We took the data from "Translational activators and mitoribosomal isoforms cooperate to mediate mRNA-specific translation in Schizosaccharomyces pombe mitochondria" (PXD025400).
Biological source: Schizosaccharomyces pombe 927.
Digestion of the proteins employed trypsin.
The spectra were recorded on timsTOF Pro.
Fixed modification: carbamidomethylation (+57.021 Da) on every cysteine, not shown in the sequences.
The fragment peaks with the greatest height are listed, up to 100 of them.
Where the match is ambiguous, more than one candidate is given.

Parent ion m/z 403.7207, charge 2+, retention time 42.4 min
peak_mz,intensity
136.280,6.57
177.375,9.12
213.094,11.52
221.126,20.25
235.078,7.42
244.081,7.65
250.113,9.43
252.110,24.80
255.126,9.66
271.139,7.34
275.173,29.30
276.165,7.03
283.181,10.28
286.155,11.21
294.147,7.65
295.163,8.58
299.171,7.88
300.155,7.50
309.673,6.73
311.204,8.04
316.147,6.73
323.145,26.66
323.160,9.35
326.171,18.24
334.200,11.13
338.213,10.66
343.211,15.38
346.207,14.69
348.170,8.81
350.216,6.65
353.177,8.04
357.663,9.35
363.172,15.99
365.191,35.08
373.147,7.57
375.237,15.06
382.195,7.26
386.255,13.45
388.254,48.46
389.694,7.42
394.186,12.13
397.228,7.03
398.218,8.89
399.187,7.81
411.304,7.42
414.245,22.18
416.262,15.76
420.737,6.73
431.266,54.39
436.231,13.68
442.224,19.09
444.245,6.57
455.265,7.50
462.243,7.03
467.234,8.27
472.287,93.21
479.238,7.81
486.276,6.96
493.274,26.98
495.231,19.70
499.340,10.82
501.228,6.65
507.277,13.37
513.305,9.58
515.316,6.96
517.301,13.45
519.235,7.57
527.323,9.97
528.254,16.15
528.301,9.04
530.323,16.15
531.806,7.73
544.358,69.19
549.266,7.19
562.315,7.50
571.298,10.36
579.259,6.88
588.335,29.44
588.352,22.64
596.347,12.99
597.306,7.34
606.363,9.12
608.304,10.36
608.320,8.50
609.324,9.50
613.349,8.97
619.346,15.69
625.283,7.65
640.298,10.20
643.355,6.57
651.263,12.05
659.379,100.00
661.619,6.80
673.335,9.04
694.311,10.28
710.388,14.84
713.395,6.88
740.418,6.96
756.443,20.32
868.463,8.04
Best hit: FAAELGAK
Confidence: 0.99
Modified residues: none
Formula: C37H59N9O11
Backbone bonds with an ion: 5 of 7
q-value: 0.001
Source protein: Aminopeptidase 1 (ape1, Q9USX1)
Species: Schizosaccharomyces pombe
Neutral mass: 805.427 Da
Fragment assignments: 275.173 [y3], 388.254 [y4], 517.301 [y5], 588.335 [y6], 659.379 [y7], 286.155 [y6-NH3++], 571.298 [b6-H2O]